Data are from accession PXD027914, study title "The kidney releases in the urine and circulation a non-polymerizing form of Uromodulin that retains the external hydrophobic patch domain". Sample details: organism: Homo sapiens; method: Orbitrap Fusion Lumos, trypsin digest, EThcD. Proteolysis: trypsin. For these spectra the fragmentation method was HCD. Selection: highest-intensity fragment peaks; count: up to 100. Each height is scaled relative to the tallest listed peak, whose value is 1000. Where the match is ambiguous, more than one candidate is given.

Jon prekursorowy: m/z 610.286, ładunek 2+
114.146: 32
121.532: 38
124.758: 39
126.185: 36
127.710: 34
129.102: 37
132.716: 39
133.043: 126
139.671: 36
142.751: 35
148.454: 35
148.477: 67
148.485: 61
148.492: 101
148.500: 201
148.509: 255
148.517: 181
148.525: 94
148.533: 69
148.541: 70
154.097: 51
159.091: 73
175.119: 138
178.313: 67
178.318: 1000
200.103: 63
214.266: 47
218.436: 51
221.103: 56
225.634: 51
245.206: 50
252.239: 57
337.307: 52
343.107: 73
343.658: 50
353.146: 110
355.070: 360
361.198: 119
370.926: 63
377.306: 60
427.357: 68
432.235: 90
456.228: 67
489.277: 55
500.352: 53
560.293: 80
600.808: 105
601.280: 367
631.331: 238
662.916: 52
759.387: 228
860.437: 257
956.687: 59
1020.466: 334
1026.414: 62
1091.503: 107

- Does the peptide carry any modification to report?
  Yes. On the peptide: carbamidomethylation on C3.

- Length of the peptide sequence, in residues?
  Residue count: 10.

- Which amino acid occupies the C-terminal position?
  Arginine (R).

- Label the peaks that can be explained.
  175.12 y1 +R
361.20 y2 +W
432.24 y3 +A
560.29 y4 +Q
631.33 y5 +A
759.39 y6 +Q
860.44 y7 +T
1020.47 y8 +C(+57.02)
1091.50 y9 +A
200.10 b2 +QA
343.11 b3-NH3
601.28 parent-H2O^2
133.04 immonium C(cam)
159.09 immonium W

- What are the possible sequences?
  QAC(+57.02)TQAQAWR (0.99)